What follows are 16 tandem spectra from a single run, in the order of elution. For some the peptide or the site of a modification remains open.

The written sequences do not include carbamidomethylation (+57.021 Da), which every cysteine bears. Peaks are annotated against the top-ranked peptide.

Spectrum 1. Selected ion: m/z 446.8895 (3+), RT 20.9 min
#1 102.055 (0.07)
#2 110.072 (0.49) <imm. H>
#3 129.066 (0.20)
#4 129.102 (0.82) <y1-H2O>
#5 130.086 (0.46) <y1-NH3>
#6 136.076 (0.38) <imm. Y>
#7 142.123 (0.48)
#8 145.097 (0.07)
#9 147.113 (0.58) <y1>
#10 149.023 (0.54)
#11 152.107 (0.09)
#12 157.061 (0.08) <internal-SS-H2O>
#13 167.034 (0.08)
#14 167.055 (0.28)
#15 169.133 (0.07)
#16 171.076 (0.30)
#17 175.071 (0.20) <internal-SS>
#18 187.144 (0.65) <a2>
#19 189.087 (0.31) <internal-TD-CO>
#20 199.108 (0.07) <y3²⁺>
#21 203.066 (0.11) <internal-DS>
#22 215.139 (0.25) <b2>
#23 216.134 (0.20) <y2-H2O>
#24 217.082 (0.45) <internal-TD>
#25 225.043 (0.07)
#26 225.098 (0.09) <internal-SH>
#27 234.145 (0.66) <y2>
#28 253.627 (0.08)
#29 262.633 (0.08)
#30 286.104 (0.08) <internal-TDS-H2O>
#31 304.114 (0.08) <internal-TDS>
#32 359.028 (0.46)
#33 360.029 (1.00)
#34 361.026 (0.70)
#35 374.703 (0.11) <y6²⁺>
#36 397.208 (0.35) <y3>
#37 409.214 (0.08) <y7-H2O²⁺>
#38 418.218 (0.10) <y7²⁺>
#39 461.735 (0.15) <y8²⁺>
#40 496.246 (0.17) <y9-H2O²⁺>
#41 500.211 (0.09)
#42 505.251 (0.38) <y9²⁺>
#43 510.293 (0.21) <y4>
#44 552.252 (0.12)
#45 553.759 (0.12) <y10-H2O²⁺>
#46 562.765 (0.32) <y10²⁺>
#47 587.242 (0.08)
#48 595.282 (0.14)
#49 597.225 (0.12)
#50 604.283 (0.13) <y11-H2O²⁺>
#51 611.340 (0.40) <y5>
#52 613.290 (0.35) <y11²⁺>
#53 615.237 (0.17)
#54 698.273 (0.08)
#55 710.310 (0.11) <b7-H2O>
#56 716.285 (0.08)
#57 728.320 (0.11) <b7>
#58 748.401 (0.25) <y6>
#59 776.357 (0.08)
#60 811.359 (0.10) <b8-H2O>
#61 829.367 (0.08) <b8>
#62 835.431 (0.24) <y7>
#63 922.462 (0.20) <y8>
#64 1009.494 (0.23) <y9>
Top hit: ITDSSSHTLYSK (99%)
Modified residues: none | Precursor mass error: +0.3 ppm | Explained intensity: 65% | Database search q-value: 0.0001

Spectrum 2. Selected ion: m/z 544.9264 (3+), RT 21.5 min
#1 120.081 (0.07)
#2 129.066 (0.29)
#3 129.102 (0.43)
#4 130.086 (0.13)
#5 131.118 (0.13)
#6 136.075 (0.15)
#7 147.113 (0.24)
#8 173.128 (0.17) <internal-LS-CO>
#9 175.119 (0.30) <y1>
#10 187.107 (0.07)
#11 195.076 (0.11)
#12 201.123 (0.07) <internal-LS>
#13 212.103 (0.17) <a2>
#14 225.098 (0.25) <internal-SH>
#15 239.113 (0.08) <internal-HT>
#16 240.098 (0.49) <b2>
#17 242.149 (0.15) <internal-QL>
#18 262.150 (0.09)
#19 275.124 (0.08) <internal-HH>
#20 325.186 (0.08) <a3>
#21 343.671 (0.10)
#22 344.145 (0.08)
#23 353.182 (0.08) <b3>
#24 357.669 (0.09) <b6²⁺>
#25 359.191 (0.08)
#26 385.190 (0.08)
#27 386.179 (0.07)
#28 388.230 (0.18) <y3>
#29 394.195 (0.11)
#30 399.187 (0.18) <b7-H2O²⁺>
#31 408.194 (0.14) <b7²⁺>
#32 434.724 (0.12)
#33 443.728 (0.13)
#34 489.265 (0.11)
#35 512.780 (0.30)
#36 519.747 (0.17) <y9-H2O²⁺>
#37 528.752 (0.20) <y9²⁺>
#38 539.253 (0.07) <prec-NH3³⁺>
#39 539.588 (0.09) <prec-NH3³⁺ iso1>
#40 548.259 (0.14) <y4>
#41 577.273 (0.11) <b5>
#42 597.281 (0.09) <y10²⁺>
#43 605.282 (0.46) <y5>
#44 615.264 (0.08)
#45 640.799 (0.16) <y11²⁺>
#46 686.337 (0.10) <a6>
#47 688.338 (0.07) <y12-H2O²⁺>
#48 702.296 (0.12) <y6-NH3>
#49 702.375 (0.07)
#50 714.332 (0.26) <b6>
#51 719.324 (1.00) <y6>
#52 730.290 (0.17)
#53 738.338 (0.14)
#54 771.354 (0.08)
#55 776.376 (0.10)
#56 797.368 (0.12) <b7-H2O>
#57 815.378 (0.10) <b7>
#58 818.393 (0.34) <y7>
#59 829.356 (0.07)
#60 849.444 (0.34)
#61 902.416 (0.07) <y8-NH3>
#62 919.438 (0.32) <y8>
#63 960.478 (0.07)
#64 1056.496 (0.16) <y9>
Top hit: [Gln->pyro-Glu]-QQLSHHTVNGCNVR (99%)
Modified residues: cyclisation to pyroglutamate on the N-terminus | Precursor mass error: -0.8 ppm | Explained intensity: 63% | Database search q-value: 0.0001

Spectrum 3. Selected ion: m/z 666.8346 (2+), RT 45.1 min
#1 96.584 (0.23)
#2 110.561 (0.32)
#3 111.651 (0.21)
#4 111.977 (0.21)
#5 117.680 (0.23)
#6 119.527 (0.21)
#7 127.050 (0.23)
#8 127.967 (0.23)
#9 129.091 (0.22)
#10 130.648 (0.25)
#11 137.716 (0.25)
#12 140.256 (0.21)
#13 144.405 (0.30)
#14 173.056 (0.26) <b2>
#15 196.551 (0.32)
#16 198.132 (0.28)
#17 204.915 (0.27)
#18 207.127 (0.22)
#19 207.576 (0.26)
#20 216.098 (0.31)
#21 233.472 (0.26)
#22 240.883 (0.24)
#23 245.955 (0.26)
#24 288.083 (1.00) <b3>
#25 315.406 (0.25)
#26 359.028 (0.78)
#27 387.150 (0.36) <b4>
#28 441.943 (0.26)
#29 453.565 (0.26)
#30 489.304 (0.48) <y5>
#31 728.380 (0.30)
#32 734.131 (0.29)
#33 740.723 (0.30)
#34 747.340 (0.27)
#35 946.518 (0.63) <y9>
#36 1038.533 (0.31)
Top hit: DGDVVQTEGATLK (90%)
Modified residues: none | Precursor mass error: -1.7 ppm | Explained intensity: 24% | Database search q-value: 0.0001

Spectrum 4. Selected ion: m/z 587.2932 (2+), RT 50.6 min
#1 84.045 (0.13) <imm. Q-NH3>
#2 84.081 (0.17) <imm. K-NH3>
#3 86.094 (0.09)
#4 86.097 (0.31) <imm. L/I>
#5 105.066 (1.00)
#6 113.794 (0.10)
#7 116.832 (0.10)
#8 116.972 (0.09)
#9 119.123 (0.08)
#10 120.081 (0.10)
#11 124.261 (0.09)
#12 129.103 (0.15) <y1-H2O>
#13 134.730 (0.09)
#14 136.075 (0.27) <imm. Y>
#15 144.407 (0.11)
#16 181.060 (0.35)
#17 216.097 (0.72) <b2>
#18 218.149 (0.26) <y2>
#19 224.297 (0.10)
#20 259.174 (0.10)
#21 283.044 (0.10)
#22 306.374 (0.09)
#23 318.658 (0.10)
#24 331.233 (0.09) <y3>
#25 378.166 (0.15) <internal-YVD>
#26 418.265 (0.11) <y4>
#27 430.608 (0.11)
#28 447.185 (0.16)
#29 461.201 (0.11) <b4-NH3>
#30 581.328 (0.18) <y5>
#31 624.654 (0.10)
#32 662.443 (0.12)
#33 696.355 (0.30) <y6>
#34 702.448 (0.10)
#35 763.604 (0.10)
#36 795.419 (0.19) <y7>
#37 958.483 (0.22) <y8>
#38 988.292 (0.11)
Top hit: SQYVDYSIAK (99%)
Modified residues: none | Precursor mass error: +0.4 ppm | Explained intensity: 49% | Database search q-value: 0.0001

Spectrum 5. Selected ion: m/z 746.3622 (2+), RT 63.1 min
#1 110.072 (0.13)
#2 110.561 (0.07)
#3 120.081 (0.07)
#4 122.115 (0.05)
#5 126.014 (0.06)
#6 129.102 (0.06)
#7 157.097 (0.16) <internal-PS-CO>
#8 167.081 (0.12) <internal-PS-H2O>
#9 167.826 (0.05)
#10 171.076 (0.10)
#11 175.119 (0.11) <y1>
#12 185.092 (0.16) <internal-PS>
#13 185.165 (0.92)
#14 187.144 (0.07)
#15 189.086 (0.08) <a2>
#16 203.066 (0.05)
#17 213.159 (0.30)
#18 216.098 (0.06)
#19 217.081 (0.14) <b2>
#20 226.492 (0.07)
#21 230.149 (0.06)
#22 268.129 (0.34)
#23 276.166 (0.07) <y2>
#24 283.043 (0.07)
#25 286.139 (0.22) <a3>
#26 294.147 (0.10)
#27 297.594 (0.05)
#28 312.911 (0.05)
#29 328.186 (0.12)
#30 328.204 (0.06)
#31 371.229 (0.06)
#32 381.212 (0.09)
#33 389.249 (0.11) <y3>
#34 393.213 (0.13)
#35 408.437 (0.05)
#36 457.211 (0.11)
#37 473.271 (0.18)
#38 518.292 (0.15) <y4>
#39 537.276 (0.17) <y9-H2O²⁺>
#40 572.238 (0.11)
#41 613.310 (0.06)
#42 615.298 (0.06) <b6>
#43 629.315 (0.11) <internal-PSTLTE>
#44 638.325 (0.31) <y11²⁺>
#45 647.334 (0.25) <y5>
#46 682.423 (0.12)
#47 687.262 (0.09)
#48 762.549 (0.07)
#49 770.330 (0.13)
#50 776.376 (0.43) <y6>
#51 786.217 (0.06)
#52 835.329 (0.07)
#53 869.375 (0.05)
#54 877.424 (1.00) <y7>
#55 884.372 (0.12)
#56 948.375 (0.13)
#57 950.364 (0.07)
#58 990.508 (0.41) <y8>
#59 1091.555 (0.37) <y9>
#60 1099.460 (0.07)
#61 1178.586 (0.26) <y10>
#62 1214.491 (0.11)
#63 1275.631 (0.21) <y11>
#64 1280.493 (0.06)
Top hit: TDPSTLTEEEITR (99%)
Modified residues: none | Precursor mass error: -0.1 ppm | Explained intensity: 50% | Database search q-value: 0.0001
Probable co-eluting peptide: LVDSQNFDDYM[Oxidation]K (2+, m/z 745.83): b2 (213.159); y2 (294.147); b3 (328.186); y3 (457.211); y4 (572.238); y5 (687.262); y7 (948.375)

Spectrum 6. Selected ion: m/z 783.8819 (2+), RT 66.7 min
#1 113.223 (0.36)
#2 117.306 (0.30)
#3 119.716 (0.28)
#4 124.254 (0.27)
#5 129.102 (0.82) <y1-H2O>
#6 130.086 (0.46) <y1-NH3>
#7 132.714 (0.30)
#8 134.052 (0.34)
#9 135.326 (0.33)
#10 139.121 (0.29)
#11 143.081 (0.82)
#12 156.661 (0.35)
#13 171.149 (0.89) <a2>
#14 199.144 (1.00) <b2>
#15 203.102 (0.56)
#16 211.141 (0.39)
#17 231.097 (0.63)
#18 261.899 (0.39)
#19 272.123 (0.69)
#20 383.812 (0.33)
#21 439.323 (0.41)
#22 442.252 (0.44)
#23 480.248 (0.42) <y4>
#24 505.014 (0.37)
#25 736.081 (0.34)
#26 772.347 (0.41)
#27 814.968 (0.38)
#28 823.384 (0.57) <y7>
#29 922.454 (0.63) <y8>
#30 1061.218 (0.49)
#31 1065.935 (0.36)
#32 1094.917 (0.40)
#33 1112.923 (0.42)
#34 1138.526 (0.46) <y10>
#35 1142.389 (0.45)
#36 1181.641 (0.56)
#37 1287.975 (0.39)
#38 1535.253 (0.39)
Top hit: VVTESEVDDISM[Oxidation]VK (90%)
Modified residues: oxidation on M12 | Precursor mass error: -0.1 ppm | Explained intensity: 30% | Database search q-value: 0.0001

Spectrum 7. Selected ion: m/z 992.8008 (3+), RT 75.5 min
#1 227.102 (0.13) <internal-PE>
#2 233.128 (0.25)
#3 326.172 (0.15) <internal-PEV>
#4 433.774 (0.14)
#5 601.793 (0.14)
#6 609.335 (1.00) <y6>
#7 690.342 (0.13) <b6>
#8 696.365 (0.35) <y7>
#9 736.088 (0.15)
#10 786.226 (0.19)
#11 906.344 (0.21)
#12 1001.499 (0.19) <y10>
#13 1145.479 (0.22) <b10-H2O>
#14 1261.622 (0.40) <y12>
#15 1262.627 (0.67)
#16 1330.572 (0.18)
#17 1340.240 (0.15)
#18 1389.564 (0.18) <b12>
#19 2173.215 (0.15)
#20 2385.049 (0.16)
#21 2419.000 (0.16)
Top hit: EKPYTADQDDPEVVQPYAAYSPPGNPK (60%)

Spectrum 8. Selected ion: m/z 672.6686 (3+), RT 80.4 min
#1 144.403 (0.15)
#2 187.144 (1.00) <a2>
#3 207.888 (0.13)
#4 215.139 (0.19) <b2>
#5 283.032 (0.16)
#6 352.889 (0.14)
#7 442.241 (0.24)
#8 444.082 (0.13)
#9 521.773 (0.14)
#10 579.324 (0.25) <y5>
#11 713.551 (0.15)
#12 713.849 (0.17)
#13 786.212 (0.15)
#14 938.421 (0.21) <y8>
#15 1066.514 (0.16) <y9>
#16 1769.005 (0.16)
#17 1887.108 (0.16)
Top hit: TISTDYGVLKEDDGIAYR (60%)

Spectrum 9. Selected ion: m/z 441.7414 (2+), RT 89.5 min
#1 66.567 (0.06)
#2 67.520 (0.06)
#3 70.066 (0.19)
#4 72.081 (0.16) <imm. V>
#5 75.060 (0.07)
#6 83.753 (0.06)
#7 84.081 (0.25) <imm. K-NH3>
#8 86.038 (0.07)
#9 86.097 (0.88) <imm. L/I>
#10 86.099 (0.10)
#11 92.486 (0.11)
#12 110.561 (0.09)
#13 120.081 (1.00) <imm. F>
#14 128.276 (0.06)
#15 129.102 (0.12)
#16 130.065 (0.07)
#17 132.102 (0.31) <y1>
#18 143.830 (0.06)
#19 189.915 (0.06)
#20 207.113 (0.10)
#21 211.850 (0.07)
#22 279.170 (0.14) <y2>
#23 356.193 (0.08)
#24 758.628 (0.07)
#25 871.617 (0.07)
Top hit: KGTVMSFL (90%)
Modified residues: none | Precursor mass error: +0.2 ppm | Explained intensity: 64% | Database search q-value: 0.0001

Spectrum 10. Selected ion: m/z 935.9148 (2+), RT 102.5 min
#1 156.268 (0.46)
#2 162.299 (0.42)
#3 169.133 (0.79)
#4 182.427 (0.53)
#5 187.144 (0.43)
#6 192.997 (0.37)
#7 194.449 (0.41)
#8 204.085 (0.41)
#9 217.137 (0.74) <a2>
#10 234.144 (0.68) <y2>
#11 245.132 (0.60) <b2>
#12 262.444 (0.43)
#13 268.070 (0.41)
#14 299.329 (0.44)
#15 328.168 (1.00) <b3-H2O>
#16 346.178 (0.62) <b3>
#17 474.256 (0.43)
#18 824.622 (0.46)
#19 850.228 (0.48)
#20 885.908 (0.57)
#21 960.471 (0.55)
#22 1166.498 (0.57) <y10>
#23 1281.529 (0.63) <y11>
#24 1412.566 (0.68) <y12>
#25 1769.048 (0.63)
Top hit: LMTIMDSMNDQELDSK (90%)
Modified residues: none | Precursor mass error: -0.4 ppm | Explained intensity: 40% | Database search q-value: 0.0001

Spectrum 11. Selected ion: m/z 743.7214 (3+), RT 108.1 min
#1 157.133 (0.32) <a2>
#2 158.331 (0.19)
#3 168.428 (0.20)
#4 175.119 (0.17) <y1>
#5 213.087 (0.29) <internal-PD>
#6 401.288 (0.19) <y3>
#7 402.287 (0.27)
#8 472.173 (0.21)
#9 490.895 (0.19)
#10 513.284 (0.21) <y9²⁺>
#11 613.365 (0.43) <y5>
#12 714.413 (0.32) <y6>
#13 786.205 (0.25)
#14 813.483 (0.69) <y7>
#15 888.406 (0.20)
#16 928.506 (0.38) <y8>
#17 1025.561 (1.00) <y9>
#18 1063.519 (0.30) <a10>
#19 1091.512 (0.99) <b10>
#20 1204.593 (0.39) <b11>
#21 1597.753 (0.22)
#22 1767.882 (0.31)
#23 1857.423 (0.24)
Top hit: AINSYRDAAELPDVTPDLLR (90%)
Modified residues: none | Precursor mass error: -0.6 ppm | Explained intensity: 71% | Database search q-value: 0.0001

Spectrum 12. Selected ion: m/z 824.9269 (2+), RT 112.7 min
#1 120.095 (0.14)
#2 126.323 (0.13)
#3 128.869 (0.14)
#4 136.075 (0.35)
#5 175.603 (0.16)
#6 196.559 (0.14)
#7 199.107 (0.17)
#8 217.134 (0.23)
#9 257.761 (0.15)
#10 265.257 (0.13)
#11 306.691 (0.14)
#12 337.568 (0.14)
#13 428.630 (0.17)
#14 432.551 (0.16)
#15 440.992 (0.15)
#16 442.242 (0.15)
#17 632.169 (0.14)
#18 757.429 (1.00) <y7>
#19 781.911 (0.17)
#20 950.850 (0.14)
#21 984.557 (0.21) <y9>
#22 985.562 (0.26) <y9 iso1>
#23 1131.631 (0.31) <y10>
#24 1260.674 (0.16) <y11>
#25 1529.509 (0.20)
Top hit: GSPFEFNIGQGQVIR (90%)
Modified residues: none | Precursor mass error: +1.4 ppm | Explained intensity: 37% | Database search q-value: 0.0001

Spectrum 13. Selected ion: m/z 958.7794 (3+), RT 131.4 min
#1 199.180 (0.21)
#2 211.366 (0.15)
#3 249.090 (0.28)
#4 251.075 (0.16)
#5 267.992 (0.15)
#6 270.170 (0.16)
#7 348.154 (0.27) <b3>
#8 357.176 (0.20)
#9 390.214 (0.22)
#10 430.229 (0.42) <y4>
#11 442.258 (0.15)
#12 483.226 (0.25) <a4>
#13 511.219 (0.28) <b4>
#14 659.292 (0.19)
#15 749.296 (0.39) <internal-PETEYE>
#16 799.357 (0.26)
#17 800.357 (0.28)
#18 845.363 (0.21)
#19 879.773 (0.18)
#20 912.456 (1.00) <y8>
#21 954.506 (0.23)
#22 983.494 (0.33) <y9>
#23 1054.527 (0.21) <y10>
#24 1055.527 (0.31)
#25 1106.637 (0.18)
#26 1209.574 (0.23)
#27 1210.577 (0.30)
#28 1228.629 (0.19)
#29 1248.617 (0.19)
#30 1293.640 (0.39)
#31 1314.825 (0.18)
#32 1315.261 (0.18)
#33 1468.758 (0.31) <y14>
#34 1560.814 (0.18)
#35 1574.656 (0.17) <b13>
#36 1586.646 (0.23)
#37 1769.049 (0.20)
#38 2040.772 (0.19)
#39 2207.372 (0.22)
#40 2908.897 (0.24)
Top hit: SPYYFPETEYEPAFVAAPFTHPGEK (90%)
Modified residues: none | Precursor mass error: -2.1 ppm | Explained intensity: 36% | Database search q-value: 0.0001

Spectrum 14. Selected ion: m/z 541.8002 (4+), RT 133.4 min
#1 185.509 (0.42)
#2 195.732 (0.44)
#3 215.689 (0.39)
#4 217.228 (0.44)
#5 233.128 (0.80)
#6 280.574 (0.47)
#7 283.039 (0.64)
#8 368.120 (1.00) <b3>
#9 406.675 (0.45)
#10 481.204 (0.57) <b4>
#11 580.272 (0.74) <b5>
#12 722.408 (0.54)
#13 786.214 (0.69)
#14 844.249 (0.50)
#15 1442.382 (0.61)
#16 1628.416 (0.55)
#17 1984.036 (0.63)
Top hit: DHDLVISVLPYSFHPLIAK (60%)

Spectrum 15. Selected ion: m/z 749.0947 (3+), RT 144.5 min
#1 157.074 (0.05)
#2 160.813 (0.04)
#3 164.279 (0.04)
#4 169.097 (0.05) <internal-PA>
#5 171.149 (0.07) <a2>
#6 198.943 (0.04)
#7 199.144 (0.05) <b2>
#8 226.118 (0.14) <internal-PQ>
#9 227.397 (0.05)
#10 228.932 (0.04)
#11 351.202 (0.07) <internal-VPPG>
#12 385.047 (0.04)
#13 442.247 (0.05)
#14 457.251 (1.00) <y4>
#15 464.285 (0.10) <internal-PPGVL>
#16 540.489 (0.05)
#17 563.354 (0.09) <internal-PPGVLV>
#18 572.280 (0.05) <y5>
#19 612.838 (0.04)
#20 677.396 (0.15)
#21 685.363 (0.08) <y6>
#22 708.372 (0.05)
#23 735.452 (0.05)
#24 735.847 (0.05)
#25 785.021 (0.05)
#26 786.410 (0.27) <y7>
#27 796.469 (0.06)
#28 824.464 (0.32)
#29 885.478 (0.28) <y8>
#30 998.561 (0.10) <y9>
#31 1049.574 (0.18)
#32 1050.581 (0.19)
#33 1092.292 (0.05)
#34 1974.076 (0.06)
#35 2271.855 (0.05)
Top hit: VVPPGVLVNFPQIVTLDPANR (90%)
Modified residues: none | Precursor mass error: -0.3 ppm | Explained intensity: 58% | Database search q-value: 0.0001

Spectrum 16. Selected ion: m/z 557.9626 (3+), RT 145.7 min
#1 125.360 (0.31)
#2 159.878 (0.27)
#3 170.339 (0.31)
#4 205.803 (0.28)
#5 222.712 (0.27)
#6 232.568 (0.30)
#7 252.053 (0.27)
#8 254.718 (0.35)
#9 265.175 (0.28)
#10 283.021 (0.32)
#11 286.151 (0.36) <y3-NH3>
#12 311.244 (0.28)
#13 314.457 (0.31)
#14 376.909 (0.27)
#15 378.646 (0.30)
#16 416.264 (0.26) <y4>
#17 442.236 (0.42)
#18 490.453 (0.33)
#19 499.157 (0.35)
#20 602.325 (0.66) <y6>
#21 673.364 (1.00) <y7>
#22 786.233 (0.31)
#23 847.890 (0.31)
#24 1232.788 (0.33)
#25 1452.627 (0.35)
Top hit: EAMLAGALEIAGEIAGR (60%)

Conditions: Species sampled: Sparus aurata. Conditions of this sample: material: liver; trial: overcrowding; time: 54 days. Digestion: trypsin. MS instrument: Q Exactive.